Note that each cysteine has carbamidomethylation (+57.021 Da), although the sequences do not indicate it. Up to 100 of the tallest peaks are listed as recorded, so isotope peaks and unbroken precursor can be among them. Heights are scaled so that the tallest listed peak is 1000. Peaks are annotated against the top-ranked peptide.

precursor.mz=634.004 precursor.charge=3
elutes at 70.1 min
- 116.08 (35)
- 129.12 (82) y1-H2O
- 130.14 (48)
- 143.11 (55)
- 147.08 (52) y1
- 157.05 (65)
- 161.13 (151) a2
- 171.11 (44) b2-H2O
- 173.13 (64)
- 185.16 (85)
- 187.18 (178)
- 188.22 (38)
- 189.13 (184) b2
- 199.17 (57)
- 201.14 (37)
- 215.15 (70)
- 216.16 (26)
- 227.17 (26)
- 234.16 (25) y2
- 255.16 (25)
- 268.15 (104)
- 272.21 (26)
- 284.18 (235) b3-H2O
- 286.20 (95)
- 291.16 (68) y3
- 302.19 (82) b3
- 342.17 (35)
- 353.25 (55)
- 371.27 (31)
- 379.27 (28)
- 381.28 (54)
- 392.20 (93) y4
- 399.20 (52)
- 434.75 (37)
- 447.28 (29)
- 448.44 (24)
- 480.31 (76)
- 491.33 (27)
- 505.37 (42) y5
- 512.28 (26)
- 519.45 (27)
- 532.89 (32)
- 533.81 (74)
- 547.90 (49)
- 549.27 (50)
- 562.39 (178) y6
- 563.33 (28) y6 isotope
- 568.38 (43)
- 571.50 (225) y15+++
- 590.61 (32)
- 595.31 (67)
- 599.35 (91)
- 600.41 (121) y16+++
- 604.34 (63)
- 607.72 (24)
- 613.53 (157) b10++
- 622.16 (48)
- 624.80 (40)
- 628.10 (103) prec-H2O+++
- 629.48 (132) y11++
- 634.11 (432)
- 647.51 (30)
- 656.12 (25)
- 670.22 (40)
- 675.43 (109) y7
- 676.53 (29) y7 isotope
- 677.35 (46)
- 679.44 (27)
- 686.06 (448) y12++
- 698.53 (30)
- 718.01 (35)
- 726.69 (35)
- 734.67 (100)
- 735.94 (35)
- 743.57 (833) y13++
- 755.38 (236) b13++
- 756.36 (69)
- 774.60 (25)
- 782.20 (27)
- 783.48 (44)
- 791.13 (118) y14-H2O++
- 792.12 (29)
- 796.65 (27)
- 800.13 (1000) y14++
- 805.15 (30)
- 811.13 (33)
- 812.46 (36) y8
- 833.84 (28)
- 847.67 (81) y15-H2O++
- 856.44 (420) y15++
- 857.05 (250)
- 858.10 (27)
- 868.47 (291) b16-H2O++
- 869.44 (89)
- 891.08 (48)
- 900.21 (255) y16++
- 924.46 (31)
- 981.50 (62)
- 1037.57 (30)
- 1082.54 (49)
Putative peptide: TSLLDLCREHLGLTGSK (very high, 99%)
Matched intensity: 60% | Backbone bonds with an ion: 14 of 16 | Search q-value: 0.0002 | Measured neutral mass: 1898.990 Da

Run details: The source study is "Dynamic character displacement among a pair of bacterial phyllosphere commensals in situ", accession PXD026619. The study covers Rhizobium sp. Leaf68 and Sphingomonas sp. Leaf257. Digestion enzyme: trypsin. Fragment spectra were generated by HCD and measured on Orbitrap Fusion. Fragment m/z values are accurate only to about 0.5.